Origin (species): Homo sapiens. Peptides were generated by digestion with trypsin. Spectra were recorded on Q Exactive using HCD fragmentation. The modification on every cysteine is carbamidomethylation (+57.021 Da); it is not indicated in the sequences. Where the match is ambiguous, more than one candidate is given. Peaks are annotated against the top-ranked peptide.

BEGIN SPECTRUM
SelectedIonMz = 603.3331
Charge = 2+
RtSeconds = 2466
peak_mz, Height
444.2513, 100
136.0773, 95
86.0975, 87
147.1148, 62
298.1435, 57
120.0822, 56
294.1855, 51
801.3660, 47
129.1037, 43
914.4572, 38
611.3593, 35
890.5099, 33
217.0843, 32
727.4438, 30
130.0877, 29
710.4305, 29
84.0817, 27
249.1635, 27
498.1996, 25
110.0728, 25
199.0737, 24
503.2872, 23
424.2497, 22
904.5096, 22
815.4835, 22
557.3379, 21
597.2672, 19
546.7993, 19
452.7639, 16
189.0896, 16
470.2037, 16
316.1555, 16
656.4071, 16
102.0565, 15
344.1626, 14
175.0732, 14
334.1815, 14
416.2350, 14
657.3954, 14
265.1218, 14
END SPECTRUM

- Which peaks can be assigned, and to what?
  147.1148 (y1 +K) | 444.2513 (y4 +PAE) | 557.3379 (y5 +I) | 656.4071 (y6 +V) | 727.4438 (y7 +A) | 890.5099 (y8 +Y) | 217.0843 (b2 +DT) | 316.1555 (b3 +V) | 129.1037 (y1-H2O) | 130.0877 (y1-NH3) | 199.0737 (b2-H2O) | 298.1435 (b3-H2O) | 189.0896 (a2) | 334.1815 (int VYA) | 84.0817 (imm(K-NH3)) | 86.0975 (imm(L/I)) | 102.0565 (imm(E)) | 136.0773 (imm(Y))

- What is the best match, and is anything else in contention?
  DTVYAVIPAEK
Probability: 0.99

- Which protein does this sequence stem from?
  ATP synthase mitochondrial F1 complex assembly factor 1 (ATPAF1, Q5TC12), residues 173 to 183.

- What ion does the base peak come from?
  Assignment for m/z 444.2513: y4, i.e. the last 4 residues (PAEK), charge 1+.

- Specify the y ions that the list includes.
  y1, y4, y5, y6, y7 and y8.